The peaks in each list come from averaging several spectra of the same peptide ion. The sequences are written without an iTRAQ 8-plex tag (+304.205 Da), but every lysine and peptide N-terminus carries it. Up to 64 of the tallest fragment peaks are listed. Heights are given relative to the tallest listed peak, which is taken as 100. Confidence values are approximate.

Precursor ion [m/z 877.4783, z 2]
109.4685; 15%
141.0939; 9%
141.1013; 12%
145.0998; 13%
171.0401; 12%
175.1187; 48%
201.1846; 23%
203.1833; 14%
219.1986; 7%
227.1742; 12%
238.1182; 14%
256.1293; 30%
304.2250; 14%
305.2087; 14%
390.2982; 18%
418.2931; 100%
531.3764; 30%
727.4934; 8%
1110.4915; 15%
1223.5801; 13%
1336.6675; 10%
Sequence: LIITMPASMSTER (prob. 0.90)
Chemical formula: C68[13C]7H132N19[15N]O23S2
Explained intensity: 73%
Species: Arabidopsis thaliana
Order taken from the database: T4-E12
Matched peaks:
b1 418.2931
y1 175.1187
internal PAS 256.1293
b2 531.3764
a1 390.2982
y10 1110.4915
internal PAS-H2O 238.1182
whole tag 305.2087
y11 1223.5801
internal II 227.1742
y12 1336.6675
b4-H2O 727.4934

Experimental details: The sample was taken from Arabidopsis thaliana. These are HCD spectra.